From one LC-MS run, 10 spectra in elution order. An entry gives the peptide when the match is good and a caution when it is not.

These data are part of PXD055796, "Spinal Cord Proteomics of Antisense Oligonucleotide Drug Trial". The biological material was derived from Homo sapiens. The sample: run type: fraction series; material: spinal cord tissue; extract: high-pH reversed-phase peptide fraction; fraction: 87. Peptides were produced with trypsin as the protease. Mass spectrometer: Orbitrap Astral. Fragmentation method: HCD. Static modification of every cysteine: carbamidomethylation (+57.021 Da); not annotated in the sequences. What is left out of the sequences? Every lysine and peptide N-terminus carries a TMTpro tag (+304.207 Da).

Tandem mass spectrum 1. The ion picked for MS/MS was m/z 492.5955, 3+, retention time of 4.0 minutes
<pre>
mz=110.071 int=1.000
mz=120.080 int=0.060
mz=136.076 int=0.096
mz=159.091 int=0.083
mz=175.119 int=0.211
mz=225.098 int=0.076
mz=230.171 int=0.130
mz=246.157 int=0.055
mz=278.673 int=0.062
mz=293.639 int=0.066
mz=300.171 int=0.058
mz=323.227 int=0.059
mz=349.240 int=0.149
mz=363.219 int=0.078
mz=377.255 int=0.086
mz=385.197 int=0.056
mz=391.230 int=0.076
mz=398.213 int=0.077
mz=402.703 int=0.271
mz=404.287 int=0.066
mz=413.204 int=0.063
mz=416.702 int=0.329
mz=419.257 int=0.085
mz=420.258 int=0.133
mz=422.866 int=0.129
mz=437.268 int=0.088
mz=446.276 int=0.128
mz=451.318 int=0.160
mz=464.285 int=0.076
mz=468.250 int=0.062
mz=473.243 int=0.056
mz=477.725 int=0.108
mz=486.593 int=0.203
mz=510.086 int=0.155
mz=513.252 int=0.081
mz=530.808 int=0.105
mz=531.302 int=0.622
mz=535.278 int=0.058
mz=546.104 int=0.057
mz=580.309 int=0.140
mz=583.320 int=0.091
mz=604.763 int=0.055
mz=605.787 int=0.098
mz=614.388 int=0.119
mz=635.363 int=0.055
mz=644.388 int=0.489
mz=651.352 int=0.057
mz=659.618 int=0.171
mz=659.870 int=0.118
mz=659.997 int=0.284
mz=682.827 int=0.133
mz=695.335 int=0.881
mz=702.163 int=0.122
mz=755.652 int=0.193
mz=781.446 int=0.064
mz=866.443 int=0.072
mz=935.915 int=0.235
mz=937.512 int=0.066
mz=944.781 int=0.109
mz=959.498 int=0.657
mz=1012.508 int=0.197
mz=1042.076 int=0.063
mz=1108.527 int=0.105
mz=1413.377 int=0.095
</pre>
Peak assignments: y1 +R (175.119) | y2 +A (246.157) | y4 +WV (531.302) | y5 +L (644.388) | y6 +H (781.446) | y6²⁺ (391.230) | b3 +SMG (580.309) | b4 +D (695.335) | b5²⁺ +H (416.702) | b6²⁺ +L (473.243) | y8-H2O²⁺ (468.250) | prec-H2O³⁺ (486.593) | int(LW) (300.171) | Imm-H (110.071) | Imm-W (159.091)
Interpretation: SMGDHLWVAR
ID confidence: 99%
Backbone bonds with an ion: 6 of 9

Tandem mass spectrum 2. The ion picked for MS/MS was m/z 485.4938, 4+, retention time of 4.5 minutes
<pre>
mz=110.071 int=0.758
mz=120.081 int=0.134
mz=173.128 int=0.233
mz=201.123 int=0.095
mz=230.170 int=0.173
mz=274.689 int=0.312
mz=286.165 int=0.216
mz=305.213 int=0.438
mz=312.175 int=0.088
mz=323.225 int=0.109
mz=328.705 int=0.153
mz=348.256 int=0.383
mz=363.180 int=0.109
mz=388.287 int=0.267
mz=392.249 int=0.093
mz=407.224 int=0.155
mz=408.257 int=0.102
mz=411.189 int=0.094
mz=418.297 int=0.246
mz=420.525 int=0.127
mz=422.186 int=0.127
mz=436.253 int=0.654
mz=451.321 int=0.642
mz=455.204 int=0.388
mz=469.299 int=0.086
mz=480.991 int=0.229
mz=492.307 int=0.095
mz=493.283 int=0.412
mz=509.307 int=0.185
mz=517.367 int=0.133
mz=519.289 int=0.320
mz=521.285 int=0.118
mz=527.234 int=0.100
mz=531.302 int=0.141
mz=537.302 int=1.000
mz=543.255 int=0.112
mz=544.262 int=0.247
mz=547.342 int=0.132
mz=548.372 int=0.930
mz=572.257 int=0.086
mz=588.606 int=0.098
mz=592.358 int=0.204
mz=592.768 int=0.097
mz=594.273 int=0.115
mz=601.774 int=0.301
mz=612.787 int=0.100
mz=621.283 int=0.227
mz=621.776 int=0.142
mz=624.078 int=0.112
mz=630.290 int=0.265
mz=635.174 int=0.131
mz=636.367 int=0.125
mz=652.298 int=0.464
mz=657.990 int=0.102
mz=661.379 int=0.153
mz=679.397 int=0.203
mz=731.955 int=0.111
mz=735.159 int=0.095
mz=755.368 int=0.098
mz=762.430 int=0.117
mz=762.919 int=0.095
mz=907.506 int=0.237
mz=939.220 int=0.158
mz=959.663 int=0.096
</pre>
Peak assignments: none made
Interpretation: no peptide assigned

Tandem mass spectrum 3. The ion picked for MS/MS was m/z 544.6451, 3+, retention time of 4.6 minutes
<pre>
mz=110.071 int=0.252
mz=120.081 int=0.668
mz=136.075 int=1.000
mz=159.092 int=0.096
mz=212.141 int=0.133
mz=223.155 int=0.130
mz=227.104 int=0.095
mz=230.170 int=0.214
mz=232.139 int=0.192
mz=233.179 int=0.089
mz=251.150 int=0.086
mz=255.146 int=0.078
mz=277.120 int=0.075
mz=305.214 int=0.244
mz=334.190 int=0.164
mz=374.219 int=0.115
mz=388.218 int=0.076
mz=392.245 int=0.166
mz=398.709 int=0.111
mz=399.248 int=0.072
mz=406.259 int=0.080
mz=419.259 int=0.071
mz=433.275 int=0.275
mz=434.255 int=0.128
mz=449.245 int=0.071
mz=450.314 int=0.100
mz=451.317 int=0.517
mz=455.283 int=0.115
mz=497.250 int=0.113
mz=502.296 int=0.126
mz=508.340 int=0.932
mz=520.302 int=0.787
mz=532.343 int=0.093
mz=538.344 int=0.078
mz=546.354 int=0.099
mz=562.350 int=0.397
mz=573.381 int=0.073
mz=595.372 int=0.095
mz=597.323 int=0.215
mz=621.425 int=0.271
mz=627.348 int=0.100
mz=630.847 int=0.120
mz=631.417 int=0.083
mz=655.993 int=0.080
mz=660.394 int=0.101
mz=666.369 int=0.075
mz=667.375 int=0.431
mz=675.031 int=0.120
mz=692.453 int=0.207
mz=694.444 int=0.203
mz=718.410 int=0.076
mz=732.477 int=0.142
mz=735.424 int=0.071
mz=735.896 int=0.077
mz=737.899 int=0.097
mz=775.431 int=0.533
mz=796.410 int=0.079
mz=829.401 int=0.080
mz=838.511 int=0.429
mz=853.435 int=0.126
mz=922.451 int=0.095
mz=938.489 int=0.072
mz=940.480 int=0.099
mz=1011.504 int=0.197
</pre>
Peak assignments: y1 +K (451.317) | y2 +G (508.340) | y3 +L (621.425) | y4 +A (692.453) | b1 +S (392.245) | b2 +Q (520.302) | b3 +F (667.375) | b4 +E (796.410) | b5 +G (853.435) | b7 +SA (1011.504) | b2-H2O (502.296) | b6-H2O (922.451) | Imm-F (120.081) | cleaved tag (305.214)
Interpretation: SQFEGSALGK
ID confidence: 99%
Backbone bonds with an ion: 9 of 9

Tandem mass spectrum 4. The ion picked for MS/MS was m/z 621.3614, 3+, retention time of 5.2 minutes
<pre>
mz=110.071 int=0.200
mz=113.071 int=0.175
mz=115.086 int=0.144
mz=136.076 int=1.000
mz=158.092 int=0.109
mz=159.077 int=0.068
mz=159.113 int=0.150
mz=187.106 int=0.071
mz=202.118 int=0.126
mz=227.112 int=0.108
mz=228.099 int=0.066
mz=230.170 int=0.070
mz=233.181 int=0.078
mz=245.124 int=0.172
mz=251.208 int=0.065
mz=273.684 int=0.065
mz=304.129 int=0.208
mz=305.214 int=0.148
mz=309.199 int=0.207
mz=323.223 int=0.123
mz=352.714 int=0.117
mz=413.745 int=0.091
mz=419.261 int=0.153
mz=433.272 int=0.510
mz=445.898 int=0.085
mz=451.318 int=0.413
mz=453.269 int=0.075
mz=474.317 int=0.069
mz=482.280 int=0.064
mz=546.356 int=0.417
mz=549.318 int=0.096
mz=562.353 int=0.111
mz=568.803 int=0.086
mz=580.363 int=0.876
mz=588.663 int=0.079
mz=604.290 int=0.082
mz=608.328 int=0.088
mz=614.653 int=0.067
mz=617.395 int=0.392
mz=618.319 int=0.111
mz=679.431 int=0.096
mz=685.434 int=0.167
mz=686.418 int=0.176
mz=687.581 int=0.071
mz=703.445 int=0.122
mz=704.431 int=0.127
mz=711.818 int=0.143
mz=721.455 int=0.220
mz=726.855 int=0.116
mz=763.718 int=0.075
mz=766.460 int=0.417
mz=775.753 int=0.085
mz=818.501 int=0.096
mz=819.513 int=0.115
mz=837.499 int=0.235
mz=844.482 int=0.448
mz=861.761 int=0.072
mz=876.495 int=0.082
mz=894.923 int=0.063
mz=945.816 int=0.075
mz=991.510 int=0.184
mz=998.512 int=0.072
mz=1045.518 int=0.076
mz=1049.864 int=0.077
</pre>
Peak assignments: y1 +K (451.318) | y2 +E (580.363) | y3 +V (679.431) | y4 +S (766.460) | y5 +A (837.499) | b1 +Q (433.272) | b2 +L (546.356) | b3 +A (617.395) | b4 +S (704.431) | y2-H2O (562.353) | b4-H2O (686.418) | int(AS) (159.077) | int(SV-CO) (159.113) | int(SV) (187.106) | Imm-Y (136.076) | cleaved tag (305.214)
Interpretation: QLASRYASVEK via the M+2 peak
ID confidence: 90%
Backbone bonds with an ion: 9 of 10

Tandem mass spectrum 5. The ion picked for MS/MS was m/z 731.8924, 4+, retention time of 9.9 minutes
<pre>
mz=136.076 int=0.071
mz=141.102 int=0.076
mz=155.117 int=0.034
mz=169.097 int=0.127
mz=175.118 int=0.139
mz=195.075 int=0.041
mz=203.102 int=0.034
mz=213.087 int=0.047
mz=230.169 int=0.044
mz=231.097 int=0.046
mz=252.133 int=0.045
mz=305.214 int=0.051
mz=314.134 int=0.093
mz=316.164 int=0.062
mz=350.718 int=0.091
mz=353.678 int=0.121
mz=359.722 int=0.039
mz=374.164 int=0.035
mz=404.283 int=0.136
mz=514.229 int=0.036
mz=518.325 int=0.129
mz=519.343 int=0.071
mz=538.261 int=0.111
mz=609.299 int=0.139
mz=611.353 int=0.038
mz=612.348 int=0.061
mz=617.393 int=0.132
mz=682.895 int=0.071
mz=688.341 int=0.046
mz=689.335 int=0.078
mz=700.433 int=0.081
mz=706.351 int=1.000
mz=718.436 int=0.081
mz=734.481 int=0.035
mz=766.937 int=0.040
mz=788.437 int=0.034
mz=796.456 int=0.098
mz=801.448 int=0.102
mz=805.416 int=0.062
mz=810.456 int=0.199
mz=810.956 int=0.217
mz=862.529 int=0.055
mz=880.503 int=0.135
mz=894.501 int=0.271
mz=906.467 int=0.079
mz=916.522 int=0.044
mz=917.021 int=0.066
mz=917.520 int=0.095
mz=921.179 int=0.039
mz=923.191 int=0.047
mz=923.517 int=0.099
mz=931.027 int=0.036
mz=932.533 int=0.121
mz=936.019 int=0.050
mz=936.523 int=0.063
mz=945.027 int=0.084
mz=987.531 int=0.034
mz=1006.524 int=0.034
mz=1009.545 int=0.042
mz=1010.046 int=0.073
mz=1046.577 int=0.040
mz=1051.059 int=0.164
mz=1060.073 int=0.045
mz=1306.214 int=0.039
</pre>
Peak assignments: y1 +R (175.118) | y4 +FSE (538.261) | y5 +A (609.299) | y6 +P (706.351) | y6²⁺ (353.678) | y7 +V (805.416) | y8 +T (906.467) | b1 +V (404.283) | b2 +N (518.325) | b3 +V (617.393) | b4 +T (718.436) | b6 +VD (932.533) | b9²⁺ +YIR (682.895) | b11²⁺ +PA (766.937) | b12²⁺ +S (810.456) | b14²⁺ +PA (894.501) | b15²⁺ +T (945.027) | b16²⁺ +E (1009.545) | b17²⁺ +T (1060.073) | y3-NH3 (374.164) | y6-H2O (688.341) | b4-H2O (700.433) | b12-H2O²⁺ (801.448) | b15-H2O²⁺ (936.019) | b15-NH3²⁺ (936.523) | b17-H2O²⁺ (1051.059) | int(PA-CO) (141.102) | int(PA) (169.097) | int(TE-CO) (203.102) | int(TE-H2O) (213.087) | int(TE) (231.097) | int(PAF) (316.164) | Imm-Y (136.076) | cleaved tag (305.214) | b12²⁺+i (810.956) | b16²⁺+i (1010.046)
Interpretation: VNVTVDYIRPASPATETVPAFSER via the M+1 peak
ID confidence: 99%
Backbone bonds with an ion: 16 of 23

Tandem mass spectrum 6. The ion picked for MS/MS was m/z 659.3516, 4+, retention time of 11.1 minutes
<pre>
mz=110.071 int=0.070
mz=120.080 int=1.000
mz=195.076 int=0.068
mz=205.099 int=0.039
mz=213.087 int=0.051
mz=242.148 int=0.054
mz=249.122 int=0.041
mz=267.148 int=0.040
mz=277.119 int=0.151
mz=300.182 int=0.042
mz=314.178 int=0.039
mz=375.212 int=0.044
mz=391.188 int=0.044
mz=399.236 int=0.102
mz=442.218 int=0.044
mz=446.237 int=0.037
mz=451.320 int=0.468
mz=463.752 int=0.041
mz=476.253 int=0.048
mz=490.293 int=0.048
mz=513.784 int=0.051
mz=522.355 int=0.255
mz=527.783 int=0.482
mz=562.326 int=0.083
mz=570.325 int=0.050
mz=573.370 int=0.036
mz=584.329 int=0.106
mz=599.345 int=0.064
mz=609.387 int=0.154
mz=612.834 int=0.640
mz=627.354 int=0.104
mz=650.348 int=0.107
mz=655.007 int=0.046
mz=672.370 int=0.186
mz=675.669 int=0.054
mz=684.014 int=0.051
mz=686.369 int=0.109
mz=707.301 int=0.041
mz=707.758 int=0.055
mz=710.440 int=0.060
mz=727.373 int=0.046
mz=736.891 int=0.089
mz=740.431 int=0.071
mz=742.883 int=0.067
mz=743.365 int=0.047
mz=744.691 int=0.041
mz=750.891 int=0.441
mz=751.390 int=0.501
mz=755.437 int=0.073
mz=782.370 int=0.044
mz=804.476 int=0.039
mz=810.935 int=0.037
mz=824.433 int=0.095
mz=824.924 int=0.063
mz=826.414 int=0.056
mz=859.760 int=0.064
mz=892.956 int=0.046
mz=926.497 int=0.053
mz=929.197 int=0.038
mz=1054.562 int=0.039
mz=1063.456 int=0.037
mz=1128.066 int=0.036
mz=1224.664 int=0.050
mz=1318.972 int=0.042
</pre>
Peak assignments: y1 +K (451.320) | y2 +A (522.355) | y3 +S (609.387) | y4 +T (710.440) | b2 +GQ (490.293) | b3 +H (627.354) | b3²⁺ (314.178) | b4 +L (740.431) | b5²⁺ +G (399.236) | b6 +E (926.497) | b6²⁺ (463.752) | b7 +Q (1054.562) | b7²⁺ (527.783) | b8²⁺ +L (584.329) | b9 +G (1224.664) | b9²⁺ (612.834) | b10²⁺ +F (686.369) | b11²⁺ +E (750.891) | b12²⁺ +F (824.433) | y17-NH3²⁺ (1128.066) | int(GF) (205.099) | int(QL) (242.148) | int(FE-CO) (249.122) | int(FE) (277.119) | int(QLGF) (446.237) | Imm-H (110.071) | Imm-F (120.080) | b11²⁺+i (751.390)
Interpretation: GQHLGEQLGFEFFETSAK via the M+1 peak
ID confidence: 99%
Backbone bonds with an ion: 15 of 17

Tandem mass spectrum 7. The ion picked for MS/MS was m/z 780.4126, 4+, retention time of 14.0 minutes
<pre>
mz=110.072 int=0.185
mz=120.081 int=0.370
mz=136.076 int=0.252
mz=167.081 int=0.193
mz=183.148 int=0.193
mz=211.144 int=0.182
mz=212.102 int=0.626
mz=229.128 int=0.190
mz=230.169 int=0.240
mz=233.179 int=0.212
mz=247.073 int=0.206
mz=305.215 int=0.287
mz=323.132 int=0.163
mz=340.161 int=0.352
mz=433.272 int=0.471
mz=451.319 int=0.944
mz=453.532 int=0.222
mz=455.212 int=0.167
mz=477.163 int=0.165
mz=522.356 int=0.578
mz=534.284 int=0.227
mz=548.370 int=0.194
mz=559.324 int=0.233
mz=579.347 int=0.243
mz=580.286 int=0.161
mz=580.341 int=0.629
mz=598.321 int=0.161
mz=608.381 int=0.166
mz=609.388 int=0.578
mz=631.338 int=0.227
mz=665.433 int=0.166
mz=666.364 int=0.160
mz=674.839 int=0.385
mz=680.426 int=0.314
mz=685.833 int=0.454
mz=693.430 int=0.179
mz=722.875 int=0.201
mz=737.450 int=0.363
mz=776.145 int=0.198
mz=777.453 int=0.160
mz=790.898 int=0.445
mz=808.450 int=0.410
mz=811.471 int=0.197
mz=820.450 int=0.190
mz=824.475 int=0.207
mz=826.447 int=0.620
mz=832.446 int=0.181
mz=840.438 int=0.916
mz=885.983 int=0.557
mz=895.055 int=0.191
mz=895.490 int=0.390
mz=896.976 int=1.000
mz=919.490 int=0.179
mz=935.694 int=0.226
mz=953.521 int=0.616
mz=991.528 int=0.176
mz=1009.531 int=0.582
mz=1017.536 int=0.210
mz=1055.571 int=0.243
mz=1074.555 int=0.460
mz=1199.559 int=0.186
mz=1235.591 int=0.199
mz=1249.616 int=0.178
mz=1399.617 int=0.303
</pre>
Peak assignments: y1 +K (451.319) | y2 +A (522.356) | y3 +S (609.388) | y4 +A (680.426) | y5 +G (737.450) | y6 +S (824.475) | y7 +E (953.521) | y9 +E[Cation:Na]M (1235.591) | y10²⁺ +L (674.839) | y14²⁺ (885.983) | y17²⁺ +PNQ (1055.571) | b1 +Q (433.272) | b2 +F (580.341) | b3 +I (693.430) | b4 +D (808.450) | b5 +S (895.490) | b6 +N (1009.531) | y11-NH3²⁺ (722.875) | b6-H2O (991.528) | a3 (665.433) | int(PL-CO) (183.148) | int(PL) (211.144) | int(NP) (212.102) | int(PNQ) (340.161) | Imm-F (120.081) | cleaved tag (305.215)
Interpretation: QFIDSNPNQPLVILEMESGASAK and a sodium ion in place of a proton (+21.982 Da), position not fixed by the fragments
ID confidence: 90%

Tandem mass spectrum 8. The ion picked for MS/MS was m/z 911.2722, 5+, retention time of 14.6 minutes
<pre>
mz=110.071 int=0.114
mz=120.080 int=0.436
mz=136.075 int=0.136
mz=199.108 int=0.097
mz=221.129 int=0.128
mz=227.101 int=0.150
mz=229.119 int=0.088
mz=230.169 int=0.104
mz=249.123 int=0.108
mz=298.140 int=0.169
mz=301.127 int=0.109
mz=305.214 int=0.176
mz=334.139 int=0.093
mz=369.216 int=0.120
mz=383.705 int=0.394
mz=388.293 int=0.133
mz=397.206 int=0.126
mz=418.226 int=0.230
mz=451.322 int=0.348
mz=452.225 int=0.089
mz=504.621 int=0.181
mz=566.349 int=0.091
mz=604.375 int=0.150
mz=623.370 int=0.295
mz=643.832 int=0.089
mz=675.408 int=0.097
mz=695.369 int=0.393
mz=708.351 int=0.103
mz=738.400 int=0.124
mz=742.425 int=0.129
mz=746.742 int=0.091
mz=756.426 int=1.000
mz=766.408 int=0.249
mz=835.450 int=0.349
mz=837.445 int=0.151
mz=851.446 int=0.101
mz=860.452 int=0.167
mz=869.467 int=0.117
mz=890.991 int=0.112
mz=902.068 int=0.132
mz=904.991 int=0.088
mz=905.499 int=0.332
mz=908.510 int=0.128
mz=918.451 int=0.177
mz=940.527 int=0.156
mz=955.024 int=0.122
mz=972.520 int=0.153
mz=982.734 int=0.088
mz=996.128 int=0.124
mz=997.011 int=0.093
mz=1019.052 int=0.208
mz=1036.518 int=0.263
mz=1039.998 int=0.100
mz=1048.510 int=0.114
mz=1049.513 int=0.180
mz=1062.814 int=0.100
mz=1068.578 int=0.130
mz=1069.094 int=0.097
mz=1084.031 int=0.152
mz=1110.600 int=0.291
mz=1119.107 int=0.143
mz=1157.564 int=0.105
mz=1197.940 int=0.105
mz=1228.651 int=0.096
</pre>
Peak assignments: y1 +K (451.322) | y2 +D (566.349) | y3 +G (623.370) | y4 +N[Deamidated] (738.400) | y5 +P (835.450) | y5²⁺ (418.226) | y7 +SN (1036.518) | y9²⁺ +HI (643.832) | y16²⁺ (1048.510) | y17²⁺ +A (1084.031) | y18²⁺ +F (1157.564) | b3 +FEN (695.369) | b4 +A (766.408) | b5 +A (837.445) | b9²⁺ (756.426) | b11²⁺ +PE (869.467) | b12²⁺ +A (904.991) | b14²⁺ +VE (1019.052) | b15²⁺ +V (1068.578) | b16²⁺ +T (1119.107) | y13-NH3²⁺ (851.446) | y16-NH3²⁺ (1039.998) | b11-H2O²⁺ (860.452) | b16-NH3²⁺ (1110.600) | int(PE-CO) (199.108) | int(TF-CO) (221.129) | int(PE) (227.101) | int(VE) (229.119) | int(TF) (249.123) | int(PEA) (298.140) | int(YH) (301.127) | int(FAD) (334.139) | int(PEAV) (397.206) | int(HISN) (452.225) | int(GNK) (604.375) | int(AGNK) (675.408) | Imm-H (110.071) | Imm-F (120.080) | Imm-Y (136.075) | cleaved tag (305.214) | b12²⁺+i (905.499)
Interpretation: FENAAAGNKPEAVEVTFADFDGVLYHISNPN[Deamidated]GDK via the M+2 peak
ID confidence: 90%
Backbone bonds with an ion: 18 of 33

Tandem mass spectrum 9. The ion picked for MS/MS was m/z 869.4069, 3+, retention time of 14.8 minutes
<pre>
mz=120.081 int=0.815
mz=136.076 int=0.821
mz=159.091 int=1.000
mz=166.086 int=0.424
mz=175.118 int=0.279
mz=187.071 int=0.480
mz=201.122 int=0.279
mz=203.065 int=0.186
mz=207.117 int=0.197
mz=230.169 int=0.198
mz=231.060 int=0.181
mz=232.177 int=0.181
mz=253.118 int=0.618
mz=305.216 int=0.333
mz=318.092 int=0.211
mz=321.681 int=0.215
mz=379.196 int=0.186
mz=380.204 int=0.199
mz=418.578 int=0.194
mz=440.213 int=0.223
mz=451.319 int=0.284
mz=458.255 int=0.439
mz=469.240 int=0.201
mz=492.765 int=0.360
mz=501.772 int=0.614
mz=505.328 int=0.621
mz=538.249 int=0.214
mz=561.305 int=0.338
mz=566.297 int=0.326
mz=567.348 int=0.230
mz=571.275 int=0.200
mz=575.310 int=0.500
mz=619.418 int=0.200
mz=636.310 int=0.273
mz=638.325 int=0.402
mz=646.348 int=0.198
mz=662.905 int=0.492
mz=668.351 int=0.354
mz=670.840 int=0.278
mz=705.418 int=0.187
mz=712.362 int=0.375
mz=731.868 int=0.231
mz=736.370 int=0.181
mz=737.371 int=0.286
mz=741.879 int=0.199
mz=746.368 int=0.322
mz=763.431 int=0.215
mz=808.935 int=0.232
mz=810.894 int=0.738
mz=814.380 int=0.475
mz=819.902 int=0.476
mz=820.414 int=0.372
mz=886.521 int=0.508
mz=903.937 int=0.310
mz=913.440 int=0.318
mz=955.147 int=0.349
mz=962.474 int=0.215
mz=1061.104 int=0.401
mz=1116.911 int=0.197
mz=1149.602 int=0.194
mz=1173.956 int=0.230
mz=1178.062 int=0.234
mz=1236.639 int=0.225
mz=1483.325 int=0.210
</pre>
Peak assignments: y1 +F (166.086) | y2 +S (253.118) | b2 +VT (505.328) | b5²⁺ +LHC (458.255) | b6²⁺ +S (501.772) | b7 +F (1149.602) | b7²⁺ (575.310) | b8²⁺ +W (668.351) | b11²⁺ +SSE (819.902) | b13²⁺ +WV (962.474) | b6-H2O²⁺ (492.765) | b7-H2O²⁺ (566.297) | b10-H2O²⁺ (746.368) | b11-H2O²⁺ (810.894) | b12-H2O²⁺ (903.937) | int(SDD) (318.092) | Imm-F (120.081) | Imm-W (159.091) | cleaved tag (305.216)
Interpretation: VTLHCSFWSSEWVSDDISF
ID confidence: 99%
Backbone bonds with an ion: 9 of 18

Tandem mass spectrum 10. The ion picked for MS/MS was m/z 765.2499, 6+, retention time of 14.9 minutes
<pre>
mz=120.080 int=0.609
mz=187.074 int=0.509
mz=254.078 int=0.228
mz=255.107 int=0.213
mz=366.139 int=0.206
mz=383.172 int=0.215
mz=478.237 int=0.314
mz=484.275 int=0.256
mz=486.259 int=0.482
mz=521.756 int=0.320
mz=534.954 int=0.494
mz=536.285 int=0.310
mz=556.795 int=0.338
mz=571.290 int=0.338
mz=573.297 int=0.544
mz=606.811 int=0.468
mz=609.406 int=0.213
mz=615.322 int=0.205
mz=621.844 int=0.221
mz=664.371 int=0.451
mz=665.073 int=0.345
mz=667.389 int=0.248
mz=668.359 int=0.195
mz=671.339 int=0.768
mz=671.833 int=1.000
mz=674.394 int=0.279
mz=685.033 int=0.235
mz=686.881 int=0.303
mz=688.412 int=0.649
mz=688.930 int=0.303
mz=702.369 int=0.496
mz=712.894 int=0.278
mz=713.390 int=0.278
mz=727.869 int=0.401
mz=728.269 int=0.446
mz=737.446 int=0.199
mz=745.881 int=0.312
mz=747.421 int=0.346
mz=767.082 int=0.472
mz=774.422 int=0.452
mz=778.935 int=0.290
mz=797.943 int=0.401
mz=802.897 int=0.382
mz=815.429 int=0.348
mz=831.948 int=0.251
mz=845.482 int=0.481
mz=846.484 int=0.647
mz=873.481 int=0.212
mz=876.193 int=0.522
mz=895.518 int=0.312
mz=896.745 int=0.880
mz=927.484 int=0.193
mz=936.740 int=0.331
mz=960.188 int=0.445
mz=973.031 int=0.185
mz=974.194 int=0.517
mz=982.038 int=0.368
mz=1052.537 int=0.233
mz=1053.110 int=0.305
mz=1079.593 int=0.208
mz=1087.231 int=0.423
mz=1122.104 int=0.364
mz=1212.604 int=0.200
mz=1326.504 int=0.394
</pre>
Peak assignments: y10²⁺ (688.412) | y14²⁺ (895.518) | b6²⁺ (521.756) | b7²⁺ +V (571.290) | b8 +A (1212.604) | b8²⁺ (606.811) | b9²⁺ +E (671.339) | b10²⁺ +L (727.869)
Interpretation: QVHDEEVAELLATLQASSQAAAEVDVTVAKPDLTSALR via the M+2 peak
ID confidence: 60%